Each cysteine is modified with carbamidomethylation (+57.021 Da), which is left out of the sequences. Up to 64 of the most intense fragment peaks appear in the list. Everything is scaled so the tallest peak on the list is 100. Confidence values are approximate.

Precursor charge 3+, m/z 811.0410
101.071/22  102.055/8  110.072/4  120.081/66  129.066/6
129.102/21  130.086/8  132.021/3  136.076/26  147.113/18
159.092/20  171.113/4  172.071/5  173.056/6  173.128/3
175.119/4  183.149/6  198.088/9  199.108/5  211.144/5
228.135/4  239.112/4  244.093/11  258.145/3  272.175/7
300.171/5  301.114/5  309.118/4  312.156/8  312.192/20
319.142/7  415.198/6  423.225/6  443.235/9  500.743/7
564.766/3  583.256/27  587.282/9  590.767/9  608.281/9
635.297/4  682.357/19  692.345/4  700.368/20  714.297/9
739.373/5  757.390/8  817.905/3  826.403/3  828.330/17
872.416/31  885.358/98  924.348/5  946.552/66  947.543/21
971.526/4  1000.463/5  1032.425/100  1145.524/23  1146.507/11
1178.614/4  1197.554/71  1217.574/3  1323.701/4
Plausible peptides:
1) TPIMGSIGDQQSALFGNMCFEK 0.99
PTMs: only the fixed ones
Chemical formula: C104H163N27O34S3
Bonds covered: 16 of 21
Protein match: Glycerol kinase, glycosomal (GK, Q9NJP9)
Protein positions: 246-267
Peaks accounted for: 101.07 is imm. Q, 102.06 is imm. E, 120.08 is imm. F, 129.10 is y(1)-H2O, 130.09 is y(1)-NH3, 147.11 is y(1), 171.11 is a(2), 172.07 is int. GN, 173.06 is int. GD, 183.15 is int. PI-CO, 199.11 is b(2), 211.14 is int. PI, 244.09 is int. DQ, 258.15 is y(2)-H2O, 301.11 is int. GDQ, 312.19 is b(3), 319.14 is int. FGN, 423.23 is y(3), 443.24 is b(4), 583.26 is y(4), 587.28 is b(6), 682.36 is b(7)-H2O, 700.37 is b(7), 714.30 is y(5), 739.37 is b(8)-H2O, 757.39 is b(8), 828.33 is y(6), 872.42 is b(9), 885.36 is y(7), 1000.46 is b(10), 1032.43 is y(8), 1145.52 is y(9), 1197.55 is b(12)-H2O

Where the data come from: The sample derives from Trypanosoma brucei. Conditions of this sample: material: cells; time: bloodstream form. The protein sample was treated with trypsin for digestion. Spectra were acquired on Q Exactive. Fragment m/z values are singly charged equivalents where a charge could be assigned, and as recorded otherwise.